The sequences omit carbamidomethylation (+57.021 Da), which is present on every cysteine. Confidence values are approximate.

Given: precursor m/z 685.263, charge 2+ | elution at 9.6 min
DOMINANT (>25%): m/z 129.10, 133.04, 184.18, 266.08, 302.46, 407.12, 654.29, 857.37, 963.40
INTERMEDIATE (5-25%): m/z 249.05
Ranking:
- SGM[Oxidation]DPKPQSCCS (90%)
Share of listed intensity explained: 64%
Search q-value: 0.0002
Order not shown by the fragments: S1-D4, P5-Q8, S9-C10, C11-S12
Annotation: {"133.04": "imm C(cam)", "266.08": "y2", "407.12": "b4", "857.37": "b8", "963.40": "y8"}

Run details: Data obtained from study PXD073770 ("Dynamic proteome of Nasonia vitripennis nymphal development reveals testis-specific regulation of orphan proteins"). The sample was prepared from Nasonia vitripennis. Proteolysis was carried out with trypsin. Instrument for these spectra: Q Exactive HF.